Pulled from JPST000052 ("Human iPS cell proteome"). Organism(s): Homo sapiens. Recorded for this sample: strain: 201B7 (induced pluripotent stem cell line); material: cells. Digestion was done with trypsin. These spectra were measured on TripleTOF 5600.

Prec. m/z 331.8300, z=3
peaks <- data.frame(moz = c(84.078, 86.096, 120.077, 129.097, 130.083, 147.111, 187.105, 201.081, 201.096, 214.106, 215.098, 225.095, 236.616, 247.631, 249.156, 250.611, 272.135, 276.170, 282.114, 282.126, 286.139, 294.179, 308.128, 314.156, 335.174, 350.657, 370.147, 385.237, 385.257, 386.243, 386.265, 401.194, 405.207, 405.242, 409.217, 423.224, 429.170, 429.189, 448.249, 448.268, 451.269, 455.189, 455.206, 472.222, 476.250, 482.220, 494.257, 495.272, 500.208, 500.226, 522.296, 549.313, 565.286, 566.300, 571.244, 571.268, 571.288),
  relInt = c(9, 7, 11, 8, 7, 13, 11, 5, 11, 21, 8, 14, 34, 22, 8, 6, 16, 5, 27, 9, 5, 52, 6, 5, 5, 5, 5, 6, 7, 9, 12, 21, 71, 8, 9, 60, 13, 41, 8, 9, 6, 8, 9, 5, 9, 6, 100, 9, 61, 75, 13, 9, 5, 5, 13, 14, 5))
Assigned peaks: y1 +K 147.11, y2 +F 294.18, y3 +E 423.22, y4 +A 494.26, y4^2 247.63, b2 +SH 225.10, b4 +GF 429.19, b4^2 215.10, b5 +A 500.23, b6 +A 571.27, b6^2 286.14, b7^2 +E 350.66, y2-H2O 276.17, y3-H2O 405.21, y4-H2O 476.25, b5-H2O 482.22, a4 401.19
Possible identities: {"SHGFAAEFK": 0.99}
PTMs: none; Chemical formula: C46H64N12O13; Calculated monoisotopic mass: 992.4716 Da; Intensity explained: 54%; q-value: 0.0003; Source protein: Double-stranded RNA-specific adenosine deaminase (ADAR, P55265); Location: 737-745; Measured neutral mass: 992.468 Da; Residues whose order the peaks leave open: S1-H2, G3-F4